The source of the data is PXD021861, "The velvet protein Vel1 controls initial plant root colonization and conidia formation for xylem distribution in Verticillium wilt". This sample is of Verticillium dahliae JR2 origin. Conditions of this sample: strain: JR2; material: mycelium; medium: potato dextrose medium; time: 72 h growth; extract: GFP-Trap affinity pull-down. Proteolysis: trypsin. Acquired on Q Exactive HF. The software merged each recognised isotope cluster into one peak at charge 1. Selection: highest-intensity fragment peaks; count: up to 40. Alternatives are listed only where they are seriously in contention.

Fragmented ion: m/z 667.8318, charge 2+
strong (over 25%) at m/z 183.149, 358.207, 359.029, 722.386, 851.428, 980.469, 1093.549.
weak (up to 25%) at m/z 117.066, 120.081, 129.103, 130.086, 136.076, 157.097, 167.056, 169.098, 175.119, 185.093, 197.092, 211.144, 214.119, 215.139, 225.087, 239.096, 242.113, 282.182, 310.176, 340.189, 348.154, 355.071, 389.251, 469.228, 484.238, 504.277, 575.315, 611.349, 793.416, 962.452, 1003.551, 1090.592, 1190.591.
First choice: (cam)-SPLEEFADTLR
Confidence: uncertain
Measured neutral mass: 1333.649 Da
Peak assignments: a1 117.066, Imm-F 120.081, y1 175.119, int PL-CO 183.149, int PL 211.144, a2 214.119, int TL 215.139, b2 242.113, int PLE 340.189, int EFA 348.154, y3 389.251, int PLEE 469.228, b4 484.238, y4 504.277, y5 575.315, y6 722.386, y7 851.428, y8-H2O 962.452, y8 980.469, y9 1093.549